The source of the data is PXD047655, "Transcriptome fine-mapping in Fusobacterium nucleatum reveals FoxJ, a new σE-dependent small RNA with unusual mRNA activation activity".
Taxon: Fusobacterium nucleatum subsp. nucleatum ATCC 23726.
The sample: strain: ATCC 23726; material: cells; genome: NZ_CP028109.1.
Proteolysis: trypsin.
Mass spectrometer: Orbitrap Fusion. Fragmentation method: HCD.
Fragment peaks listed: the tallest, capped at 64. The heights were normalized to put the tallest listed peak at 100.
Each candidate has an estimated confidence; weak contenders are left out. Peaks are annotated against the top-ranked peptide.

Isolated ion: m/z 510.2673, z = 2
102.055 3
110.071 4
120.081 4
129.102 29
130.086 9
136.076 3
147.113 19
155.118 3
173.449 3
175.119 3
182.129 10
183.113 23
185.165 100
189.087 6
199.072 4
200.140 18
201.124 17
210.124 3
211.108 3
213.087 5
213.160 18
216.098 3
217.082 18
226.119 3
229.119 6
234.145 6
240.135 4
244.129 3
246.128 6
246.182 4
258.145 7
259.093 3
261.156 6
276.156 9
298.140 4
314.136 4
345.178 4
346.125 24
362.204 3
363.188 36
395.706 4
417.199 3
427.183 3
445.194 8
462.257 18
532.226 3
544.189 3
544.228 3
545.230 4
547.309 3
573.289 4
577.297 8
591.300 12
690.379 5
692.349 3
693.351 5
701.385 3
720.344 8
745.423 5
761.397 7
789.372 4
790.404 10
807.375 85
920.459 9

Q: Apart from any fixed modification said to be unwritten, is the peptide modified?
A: None to report.

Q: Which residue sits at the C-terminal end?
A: K (lysine).

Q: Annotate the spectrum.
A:
147.113: y(1)
276.156: y(2)
363.188: y(3)
462.257: y(4)
591.300: y(5)
720.344: y(6)
807.375: y(7)
920.459: y(8)
213.160: b(2)
129.102: y(1)-H2O
130.086: y(1)-NH3
258.145: y(2)-H2O
345.178: y(3)-H2O
573.289: y(5)-H2O
789.372: y(7)-H2O
185.165: a(2)
183.113: IS-H2O internal
189.087: SE-CO internal
199.072: SE-H2O internal
201.124: IS internal
211.108: EV-H2O internal
217.082: SE internal
229.119: EV internal
259.093: EE internal
346.125: SEE internal
445.194: SEEV internal
102.055: imm. E

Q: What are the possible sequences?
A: VISEEVSEK, probability 99%

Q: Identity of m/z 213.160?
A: m/z 213.160 = b(2); the first 2 residues (VI), charge 1+.

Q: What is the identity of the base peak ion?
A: At m/z 185.165: a(2), corresponding to the first 2 residues (VI), charge 1+, minus CO.

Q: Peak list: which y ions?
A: y1, y2, y3, y4, y5, y6, y7 and y8.